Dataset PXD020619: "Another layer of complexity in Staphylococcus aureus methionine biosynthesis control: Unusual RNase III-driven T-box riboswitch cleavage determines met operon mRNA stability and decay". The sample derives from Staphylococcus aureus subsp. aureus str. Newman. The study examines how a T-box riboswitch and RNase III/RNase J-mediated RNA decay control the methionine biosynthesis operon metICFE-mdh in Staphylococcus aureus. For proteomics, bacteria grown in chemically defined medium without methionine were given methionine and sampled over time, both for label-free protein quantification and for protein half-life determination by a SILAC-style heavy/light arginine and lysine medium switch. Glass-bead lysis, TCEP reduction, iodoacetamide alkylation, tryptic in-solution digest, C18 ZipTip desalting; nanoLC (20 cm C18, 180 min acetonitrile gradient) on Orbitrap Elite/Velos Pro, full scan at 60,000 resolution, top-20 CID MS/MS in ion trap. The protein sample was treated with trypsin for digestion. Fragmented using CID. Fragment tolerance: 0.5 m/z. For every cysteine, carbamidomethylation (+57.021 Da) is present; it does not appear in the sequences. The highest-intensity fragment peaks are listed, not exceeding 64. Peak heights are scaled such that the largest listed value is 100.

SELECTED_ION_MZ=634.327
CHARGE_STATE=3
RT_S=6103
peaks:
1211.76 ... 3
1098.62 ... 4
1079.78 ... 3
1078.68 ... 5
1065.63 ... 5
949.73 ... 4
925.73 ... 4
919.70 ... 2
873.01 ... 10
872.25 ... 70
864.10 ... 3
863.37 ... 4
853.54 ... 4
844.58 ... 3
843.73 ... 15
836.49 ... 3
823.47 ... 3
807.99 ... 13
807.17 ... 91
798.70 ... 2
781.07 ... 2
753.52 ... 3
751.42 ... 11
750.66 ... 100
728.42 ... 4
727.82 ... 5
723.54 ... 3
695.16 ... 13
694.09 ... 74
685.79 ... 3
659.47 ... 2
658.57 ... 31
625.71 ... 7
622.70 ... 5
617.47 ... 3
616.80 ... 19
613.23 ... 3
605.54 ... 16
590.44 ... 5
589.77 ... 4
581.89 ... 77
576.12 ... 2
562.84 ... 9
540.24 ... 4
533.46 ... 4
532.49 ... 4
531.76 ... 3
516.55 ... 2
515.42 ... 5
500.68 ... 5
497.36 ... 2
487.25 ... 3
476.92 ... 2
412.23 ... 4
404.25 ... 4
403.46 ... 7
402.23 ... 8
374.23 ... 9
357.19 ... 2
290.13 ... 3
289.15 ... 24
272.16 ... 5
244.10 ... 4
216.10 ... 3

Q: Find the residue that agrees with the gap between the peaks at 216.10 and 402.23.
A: The gap is 186.13, which matches tryptophan (W), residue mass 186.08.

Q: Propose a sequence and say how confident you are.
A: SAGWIAHILEQYKDNR, 99%

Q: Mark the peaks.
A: b3 216.10, y2-17 272.16, y2 289.15, a4 374.23, b4 402.23, b5-18 497.36, b5 515.42, b5+i 516.55, y4 532.49, y8(2+) 533.46, y13(3+) 562.84, y14(3+) 581.89, y15(3+) 605.54, y10(2+) 658.57, y11(2+) 694.09, b7 723.54, y12(2+) 750.66, b14(2+) 807.17, y6 823.47, b8 836.49, y13(2+) 843.73, y14(2+) 872.25, b9 949.73, y8 1065.63, b10 1078.68, b10+i 1079.78

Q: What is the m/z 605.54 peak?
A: At m/z 605.54 the ion is y15(3+), which denotes the last 15 residues (AGWIAHILEQYKDNR), charge 3+.

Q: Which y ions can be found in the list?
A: y2, y4, y6, y8, y10, y11, y12, y13, y14 and y15.

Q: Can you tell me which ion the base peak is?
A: The signal at m/z 750.66 is annotated y12(2+): the last 12 residues (IAHILEQYKDNR), charge 2+.